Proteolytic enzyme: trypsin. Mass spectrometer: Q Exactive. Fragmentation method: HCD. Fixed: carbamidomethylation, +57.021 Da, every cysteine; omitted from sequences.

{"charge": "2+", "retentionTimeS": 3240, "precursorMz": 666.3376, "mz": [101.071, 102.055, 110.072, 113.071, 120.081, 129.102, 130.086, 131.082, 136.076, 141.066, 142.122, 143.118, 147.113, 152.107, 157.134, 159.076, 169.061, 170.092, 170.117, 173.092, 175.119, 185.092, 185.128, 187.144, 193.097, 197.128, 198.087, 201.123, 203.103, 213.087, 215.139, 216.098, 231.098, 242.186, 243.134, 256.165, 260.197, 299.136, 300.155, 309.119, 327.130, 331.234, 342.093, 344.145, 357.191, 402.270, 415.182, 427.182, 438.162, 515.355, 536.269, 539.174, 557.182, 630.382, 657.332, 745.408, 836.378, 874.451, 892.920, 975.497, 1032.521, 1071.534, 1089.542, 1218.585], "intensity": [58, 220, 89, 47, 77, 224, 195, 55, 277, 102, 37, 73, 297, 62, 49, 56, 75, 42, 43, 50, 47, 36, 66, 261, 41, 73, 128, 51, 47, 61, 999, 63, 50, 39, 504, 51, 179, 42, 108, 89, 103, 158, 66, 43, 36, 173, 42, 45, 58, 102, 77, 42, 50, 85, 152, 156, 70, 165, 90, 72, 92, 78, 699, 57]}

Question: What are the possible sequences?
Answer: LEGGTEDDIAALK
P(correct): 0.99

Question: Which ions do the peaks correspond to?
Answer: {"imm(E)": 102.055, "y1-H2O": 129.102, "y1-NH3": 130.086, "internal GT-CO": 131.082, "internal GT-H2O": 141.066, "y1": 147.113, "internal IA-CO": 157.134, "internal GT": 159.076, "internal IA": 185.128, "internal GGT-H2O": 198.087, "internal TE-CO": 203.103, "internal TE-H2O": 213.087, "a2": 215.139, "internal GGT": 216.098, "internal TE": 231.098, "y2-H2O": 242.186, "b2": 243.134, "internal IAA": 256.165, "y2": 260.197, "b3": 300.155, "y3": 331.234, "internal DDI": 344.145, "y4": 402.270, "internal DDIA": 415.182, "y5": 515.355, "y11-H2O++": 536.269, "y6": 630.382, "parent-H2O++": 657.332, "y7": 745.408, "y8": 874.451, "y9": 975.497, "y10": 1032.521, "y11-H2O": 1071.534, "y11": 1089.542, "y12": 1218.585}

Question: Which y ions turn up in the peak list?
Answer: y1, y2, y3, y4, y5, y6, y7, y8, y9, y10, y11 and y12.

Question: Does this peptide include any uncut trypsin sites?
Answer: No site was missed.

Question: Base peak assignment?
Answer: The peak at m/z 215.139 is a2: the first 2 residues (LE), charge 1+, minus CO.